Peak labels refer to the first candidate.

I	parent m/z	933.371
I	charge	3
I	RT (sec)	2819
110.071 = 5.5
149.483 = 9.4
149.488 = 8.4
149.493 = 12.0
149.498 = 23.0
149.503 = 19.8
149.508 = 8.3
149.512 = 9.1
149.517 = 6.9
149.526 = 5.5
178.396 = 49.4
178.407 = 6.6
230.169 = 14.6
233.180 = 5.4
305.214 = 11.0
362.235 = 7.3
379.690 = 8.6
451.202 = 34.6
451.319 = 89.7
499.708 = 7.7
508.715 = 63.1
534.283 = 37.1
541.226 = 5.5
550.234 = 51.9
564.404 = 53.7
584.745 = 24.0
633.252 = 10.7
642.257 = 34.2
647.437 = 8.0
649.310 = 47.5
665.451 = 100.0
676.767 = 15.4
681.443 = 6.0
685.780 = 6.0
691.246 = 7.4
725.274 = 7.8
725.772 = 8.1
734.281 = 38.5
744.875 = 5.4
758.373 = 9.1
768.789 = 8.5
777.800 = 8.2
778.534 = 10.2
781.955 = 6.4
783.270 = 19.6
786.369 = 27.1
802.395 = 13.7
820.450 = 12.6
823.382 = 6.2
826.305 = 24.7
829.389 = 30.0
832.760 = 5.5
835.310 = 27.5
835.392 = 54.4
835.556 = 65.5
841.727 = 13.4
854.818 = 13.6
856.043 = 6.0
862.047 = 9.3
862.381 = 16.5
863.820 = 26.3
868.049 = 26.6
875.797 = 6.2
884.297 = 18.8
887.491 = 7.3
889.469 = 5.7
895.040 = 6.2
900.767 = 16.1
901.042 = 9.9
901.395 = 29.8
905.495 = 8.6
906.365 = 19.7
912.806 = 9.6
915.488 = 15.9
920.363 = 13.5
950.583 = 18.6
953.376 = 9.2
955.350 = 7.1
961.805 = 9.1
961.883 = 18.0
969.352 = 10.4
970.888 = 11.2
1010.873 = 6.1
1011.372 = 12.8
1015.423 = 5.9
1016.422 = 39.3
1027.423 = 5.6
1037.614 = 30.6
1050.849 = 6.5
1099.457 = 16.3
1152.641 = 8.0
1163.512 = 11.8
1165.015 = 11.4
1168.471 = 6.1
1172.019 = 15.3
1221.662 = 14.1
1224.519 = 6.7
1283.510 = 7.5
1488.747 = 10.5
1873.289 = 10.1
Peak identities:
m/z 451.319: y1
m/z 564.404: y2
m/z 665.451: y3
m/z 778.534: y4
m/z 835.556: y5
m/z 950.583: y6
m/z 1037.614: y7
m/z 1152.641: y8
m/z 362.235: b1
m/z 534.283: b3
m/z 649.310: b4
m/z 786.369: b5
m/z 901.395: b6
m/z 451.202: b6^2
m/z 1016.422: b7
m/z 508.715: b7^2
m/z 647.437: y3-H2O
m/z 1221.662: y9-H3PO4
m/z 499.708: b7-H2O^2
m/z 1099.457: b8-H3PO4
m/z 550.234: b8-H3PO4^2
m/z 691.246: b10-H3PO4^2
m/z 961.805: b15-H3PO4^2
m/z 758.373: a5
m/z 110.071: H immonium
m/z 305.214: whole tag
Call: [+304.2071]-GGDDHDDT[+79.9663]S[+79.9663]DS[+79.9663]DSDGLTLK[+304.2071], 0.98
PTMs: a TMTpro tag on the N-terminus, phosphorylation on T8, phosphorylation on S9, phosphorylation on S11 and a TMTpro tag on K19
Backbone bonds with an ion: 14 of 18
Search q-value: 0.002
Observed mass: 2797.091 Da

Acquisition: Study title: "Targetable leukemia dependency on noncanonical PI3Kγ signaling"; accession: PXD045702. Taxon: Homo sapiens. Sample details: extract: phosphopeptide enrichment (Fe-NTA). The protease used was trypsin. The fragmentation method was HCD, and the measurements were made on Orbitrap Fusion Lumos.